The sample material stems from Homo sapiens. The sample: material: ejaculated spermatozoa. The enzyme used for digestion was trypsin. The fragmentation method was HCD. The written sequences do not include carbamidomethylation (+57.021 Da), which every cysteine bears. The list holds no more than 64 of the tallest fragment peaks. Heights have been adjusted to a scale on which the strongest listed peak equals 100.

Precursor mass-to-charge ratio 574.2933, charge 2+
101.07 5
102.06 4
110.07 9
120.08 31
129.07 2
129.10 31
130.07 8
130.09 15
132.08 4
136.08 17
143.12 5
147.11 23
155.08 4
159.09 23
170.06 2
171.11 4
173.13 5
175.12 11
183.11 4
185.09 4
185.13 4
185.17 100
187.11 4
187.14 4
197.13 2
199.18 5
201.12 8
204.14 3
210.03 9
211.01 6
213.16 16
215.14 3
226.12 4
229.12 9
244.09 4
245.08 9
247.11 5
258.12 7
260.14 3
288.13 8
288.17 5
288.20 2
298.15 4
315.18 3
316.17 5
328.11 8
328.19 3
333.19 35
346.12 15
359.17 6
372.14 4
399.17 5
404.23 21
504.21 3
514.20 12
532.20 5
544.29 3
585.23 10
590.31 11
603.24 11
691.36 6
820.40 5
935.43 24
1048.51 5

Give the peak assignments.
y1 +K at 147.11, y2 +W at 333.19, y3 +A at 404.23, y4 +W at 590.31, y5 +T at 691.36, y6 +E at 820.40, y7 +N[Deamidated] at 935.43, y8 +I at 1048.51, b2 +VI at 213.16, b3 +N[Deamidated] at 328.19, y1-H2O at 129.10, y1-NH3 at 130.09, y2-H2O at 315.18, y2-NH3 at 316.17, a2 at 185.17, internal-IN[Deamidated]-CO at 201.12, internal-IN[Deamidated] at 229.12, internal-N[Deamidated]E at 245.08, internal-WA at 258.12, internal-TW-CO at 260.14, internal-TW at 288.13, internal-N[Deamidated]ET-H2O at 328.11, internal-N[Deamidated]ET at 346.12, internal-TWA at 359.17, internal-N[Deamidated]ETW at 532.20, immonium E at 102.06, immonium W at 159.09

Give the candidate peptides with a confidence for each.
  VIN[Deamidated]ETWAWK - 99%

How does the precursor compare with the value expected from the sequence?
Calc. m/z 574.2928, error +0.9 ppm.

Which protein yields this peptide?
Hypoxia up-regulated protein 1 (HYOU1, Q9Y4L1), residues 860 to 868.

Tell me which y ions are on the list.
y1, y2, y3, y4, y5, y6, y7 and y8.

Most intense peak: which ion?
The m/z 185.17 peak is a2, meaning the first 2 residues (VI), charge 1+, minus CO.